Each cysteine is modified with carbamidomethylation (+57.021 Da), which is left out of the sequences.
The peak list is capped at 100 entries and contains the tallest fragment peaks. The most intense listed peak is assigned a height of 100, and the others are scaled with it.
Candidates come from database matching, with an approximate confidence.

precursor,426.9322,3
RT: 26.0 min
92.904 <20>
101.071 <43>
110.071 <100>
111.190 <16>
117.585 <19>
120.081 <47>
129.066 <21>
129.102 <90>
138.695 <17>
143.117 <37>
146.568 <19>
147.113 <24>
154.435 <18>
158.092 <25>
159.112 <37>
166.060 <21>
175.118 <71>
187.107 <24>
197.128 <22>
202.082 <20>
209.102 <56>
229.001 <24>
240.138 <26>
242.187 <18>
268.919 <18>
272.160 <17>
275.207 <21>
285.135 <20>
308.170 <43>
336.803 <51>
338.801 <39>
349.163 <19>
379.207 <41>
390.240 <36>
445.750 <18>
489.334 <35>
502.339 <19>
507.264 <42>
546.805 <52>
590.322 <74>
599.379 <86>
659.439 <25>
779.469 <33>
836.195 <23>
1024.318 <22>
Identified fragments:
  147.113 y1+
  275.207 y2+
  489.334 y4+
  659.439 y6+
  209.102 b2+
  308.170 b3+
  379.207 b4+
  507.264 b5+
  129.102 y1-H2O+
  272.160 internal GLT
  101.071 immonium Q
  110.071 immonium H
Likeliest peptide: AHVAQLGLTIKK (prob. 99%)
Modifications: none
Theoretical neutral mass: 1277.7820 Da
Bond coverage: 8 of 11
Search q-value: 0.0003

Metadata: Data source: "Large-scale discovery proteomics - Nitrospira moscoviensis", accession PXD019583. organism=Nitrospira moscoviensis. The sample: run type: fraction series; strain: M-1; genome: NZ_CP011801.1; material: cells; medium: NOB mineral salts medium with nitrite; setting: membrane bioreactor, steady state; extract: soluble protein fraction, high pH reversed-phase fractionated; fraction: high pH fraction 6. Cleavage enzyme: trypsin. Mass spectrometer used: Q Exactive.